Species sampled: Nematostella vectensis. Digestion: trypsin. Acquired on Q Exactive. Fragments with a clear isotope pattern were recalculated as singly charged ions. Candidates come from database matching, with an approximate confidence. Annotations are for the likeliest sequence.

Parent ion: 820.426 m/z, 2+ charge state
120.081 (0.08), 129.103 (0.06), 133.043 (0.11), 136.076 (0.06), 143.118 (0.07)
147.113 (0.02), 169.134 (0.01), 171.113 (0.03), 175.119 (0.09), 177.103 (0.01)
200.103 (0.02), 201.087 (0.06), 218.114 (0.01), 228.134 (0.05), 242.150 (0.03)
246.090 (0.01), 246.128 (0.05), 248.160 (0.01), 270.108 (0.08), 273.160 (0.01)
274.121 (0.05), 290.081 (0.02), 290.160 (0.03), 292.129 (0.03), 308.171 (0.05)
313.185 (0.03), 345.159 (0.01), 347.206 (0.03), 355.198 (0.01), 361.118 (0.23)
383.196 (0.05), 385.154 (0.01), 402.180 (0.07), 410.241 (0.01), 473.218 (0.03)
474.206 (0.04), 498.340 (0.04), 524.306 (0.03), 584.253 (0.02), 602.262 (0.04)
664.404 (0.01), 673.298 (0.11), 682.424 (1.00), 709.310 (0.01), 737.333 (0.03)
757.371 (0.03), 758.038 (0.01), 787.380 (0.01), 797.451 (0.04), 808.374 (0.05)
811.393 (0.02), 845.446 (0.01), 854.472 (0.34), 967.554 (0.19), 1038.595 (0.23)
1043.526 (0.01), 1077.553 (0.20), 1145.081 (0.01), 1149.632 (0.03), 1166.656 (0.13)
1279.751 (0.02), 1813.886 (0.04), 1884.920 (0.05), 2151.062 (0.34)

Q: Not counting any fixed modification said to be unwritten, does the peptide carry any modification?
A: Yes. Reportable: carbamidomethylation on C3.

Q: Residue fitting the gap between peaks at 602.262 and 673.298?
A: They sit 71.036 apart, and that matches alanine (A) (residue mass 71.037).

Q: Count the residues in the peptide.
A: Number of residues: 15.

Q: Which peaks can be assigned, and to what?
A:
175.119 → y1
498.340 → y4
682.424 → y6
797.451 → y7
854.472 → y8
967.554 → y9
1038.595 → y10
1166.656 → y11
201.087 → b2
361.118 → b3
474.206 → b4
602.262 → b5
673.298 → b6
1149.632 → y11-NH3
584.253 → b5-H2O
143.118 → internal IG-CO
171.113 → internal IG
200.103 → internal QA
242.150 → internal LQ
246.128 → internal C[Carbamidomethyl]L-CO
270.108 → internal GDP
274.121 → internal C[Carbamidomethyl]L
290.081 → internal EC[Carbamidomethyl]
313.185 → internal LQA
383.196 → internal IGDP
402.180 → internal C[Carbamidomethyl]LQ
473.218 → internal C[Carbamidomethyl]LQA
133.043 → imm. C(cam)

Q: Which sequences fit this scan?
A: AEC[Carbamidomethyl]LQAIGDPSPLIR - 99%

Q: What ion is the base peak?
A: Identity of m/z 682.424: y6 - the last 6 residues (PSPLIR), charge 1+.

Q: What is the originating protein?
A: Importin N-terminal domain-containing protein (NEMVEDRAFT_v1g243273, A7S6U9), residues 91 to 105.